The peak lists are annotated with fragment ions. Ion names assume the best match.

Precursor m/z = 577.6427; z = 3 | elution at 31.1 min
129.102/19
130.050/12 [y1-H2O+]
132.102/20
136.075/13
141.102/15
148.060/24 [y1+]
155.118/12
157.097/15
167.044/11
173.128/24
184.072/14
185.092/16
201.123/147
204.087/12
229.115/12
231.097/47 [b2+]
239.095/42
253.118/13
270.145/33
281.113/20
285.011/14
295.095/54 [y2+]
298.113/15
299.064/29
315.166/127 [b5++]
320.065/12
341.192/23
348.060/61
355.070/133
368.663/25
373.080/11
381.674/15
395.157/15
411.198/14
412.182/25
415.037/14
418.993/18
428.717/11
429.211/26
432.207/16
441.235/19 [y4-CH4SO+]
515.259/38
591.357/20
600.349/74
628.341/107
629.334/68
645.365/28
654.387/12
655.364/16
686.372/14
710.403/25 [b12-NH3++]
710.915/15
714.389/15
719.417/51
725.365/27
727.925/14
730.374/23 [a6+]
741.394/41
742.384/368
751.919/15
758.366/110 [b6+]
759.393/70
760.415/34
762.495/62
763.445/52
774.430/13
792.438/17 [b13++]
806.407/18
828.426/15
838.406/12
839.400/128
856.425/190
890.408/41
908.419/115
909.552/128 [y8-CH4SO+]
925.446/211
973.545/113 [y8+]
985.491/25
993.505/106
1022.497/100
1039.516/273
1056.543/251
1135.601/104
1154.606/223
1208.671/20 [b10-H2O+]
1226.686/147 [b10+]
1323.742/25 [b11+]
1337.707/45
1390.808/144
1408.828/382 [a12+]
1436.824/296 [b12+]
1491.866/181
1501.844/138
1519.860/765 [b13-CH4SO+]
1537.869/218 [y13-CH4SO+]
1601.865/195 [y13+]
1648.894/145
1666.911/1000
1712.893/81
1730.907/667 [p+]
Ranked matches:
1) ETRIEELRAKPLM(ox)E (confidence 90%)
Modifications: oxidation on M13 | Intensity explained: 38% | Bond coverage: 8 of 13 | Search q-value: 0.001 | Protein match: Endothelin-converting enzyme 1 (ECE1, P42892) | Position in protein: 188-201 | Order not fixed by the main ion series: R3-E5, L7-K10

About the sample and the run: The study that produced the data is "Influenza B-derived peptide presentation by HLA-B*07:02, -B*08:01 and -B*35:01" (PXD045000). Sample organism: Homo sapiens. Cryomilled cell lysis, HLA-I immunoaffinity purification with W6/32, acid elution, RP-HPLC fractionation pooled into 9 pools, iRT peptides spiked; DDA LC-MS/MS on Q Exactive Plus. Experimental condition: strain: C1R.B*07:02; material: B-lymphoblastoid cells; genotype: transfected with HLA-B*07:02; treatment: uninfected; extract: HLA class I peptides immunopurified with W6/32 antibody; fraction: pool 7. The analysis was done without digesting the sample with a protease.